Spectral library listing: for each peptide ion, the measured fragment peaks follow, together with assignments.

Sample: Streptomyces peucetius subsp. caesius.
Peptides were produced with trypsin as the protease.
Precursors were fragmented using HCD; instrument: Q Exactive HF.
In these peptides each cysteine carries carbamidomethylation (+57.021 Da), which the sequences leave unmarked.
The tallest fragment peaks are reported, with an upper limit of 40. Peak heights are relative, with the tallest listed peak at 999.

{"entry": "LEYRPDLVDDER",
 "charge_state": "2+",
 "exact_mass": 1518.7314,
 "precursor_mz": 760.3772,
 "peaks": [[304.162,999,"y2"],[1216.583,499,"b10"],[175.119,376,"y1"],[639.310,326,"y10 2+"],[958.454,200,"y8"],[774.378,155,"b6"],[746.366,152,"y6"],[1101.567,143,"b9"],[751.398,138],[750.904,130],[419.190,121,"y3"],[305.161,97],[1049.437,88],[974.447,83],[1102.541,78],[732.364,75],[1150.475,73],[243.133,73,"b2"],[224.808,73],[859.422,71],[239.112,70],[215.136,65,"a2"],[303.143,64],[158.092,63,"y1-NH3"],[645.334,62],[288.202,62],[240.096,61],[562.294,54,"b4"],[847.387,53],[287.132,53,"y2-NH3"],[147.112,52],[1151.496,46],[129.102,46],[1263.570,45],[136.075,42,"Imm-Y"],[301.516,40],[269.121,40],[257.123,40],[116.070,39],[454.228,38]]}
Confidence: high, 99%

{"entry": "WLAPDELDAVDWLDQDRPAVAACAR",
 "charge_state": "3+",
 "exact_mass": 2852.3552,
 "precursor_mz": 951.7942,
 "peaks": [[272.176,999,"a2"],[300.171,692,"b2"],[814.903,687,"y14 2+"],[957.470,469,"y17 2+"],[1242.089,438,"y22 2+"],[255.149,399],[607.807,330,"y11 2+"],[1014.983,318,"y18 2+"],[342.130,273,"internal PDE"],[872.414,271,"y15 2+"],[213.087,250,"internal PD"],[1277.602,234,"y23 2+"],[371.207,203,"b3"],[921.950,187,"y16 2+"],[1071.529,186,"y19 2+"],[1136.048,186,"y20 2+"],[486.264,181,"y9 2+"],[200.144,177],[971.526,151,"y9"],[326.186,148],[570.242,134,"internal PDELD"],[455.214,127,"internal PDEL"],[641.281,117,"internal PDELDA"],[1193.562,112,"y21 2+"],[1214.614,111,"y11"],[413.166,106,"internal APDE"],[227.155,89],[283.143,80],[1269.579,78],[953.503,77],[284.124,71,"internal APD"],[1016.473,67],[211.144,65],[354.180,63],[623.269,62],[972.511,62],[721.862,61,"y13 2+"],[722.353,56],[1215.597,56,"b22-H2O 2+"],[1127.016,54]]}
Confidence: high, 99%

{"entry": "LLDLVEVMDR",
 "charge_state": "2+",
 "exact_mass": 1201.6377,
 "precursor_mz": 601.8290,
 "peaks": [[86.097,999,"Imm-L/I"],[199.181,455,"a2"],[342.202,342,"b3"],[175.119,338,"y1"],[976.476,303,"y8"],[136.076,276],[120.081,272],[748.367,261,"y6"],[649.292,225,"y5"],[227.175,174,"b2"],[187.144,162],[229.118,128,"internal LD"],[288.203,126],[861.449,123,"y7"],[129.102,107],[201.123,106,"internal LD-CO"],[520.252,100,"y4"],[143.118,90],[759.394,90],[224.526,89],[749.353,85],[84.081,70],[676.375,70],[301.503,67],[466.240,65],[101.071,65],[215.139,63],[102.055,62,"Imm-E"],[328.187,59,"internal DLV"],[84.045,56,"Imm-E-H2O"],[169.134,54],[448.229,52],[243.135,48],[155.081,47],[421.185,47,"y3"],[133.044,46],[858.474,46],[159.092,46],[183.150,45],[110.072,44]]}
Confidence: high, 99%

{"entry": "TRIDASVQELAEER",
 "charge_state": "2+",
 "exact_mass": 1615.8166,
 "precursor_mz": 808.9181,
 "peaks": [[486.267,999,"b4"],[304.161,976,"y2"],[1131.566,930,"y10"],[175.119,868,"y1"],[1313.678,521,"b12"],[241.130,508,"b2-NH3"],[786.901,432],[1000.506,415,"b9"],[1359.691,401,"y12"],[617.325,398,"y5"],[235.108,357],[207.114,346],[224.117,333],[1246.595,271,"y11"],[800.409,271,"p-NH3 2+"],[1442.712,259,"b13"],[129.102,245],[799.914,243,"p-H2O 2+"],[258.157,240,"b2"],[1059.542,209],[1268.620,197],[1058.536,193],[1060.531,193,"y9"],[260.198,183],[1285.671,156,"a12"],[301.522,155],[1255.657,155],[136.076,150],[973.508,150,"y8"],[634.816,148],[1001.527,138],[202.220,137],[147.113,132],[557.304,124,"b5"],[874.420,124,"y7"],[225.125,123],[1184.623,120,"b11"],[158.093,108,"y1-NH3"],[529.773,105],[871.458,105,"b8"]]}
Confidence: high, 99%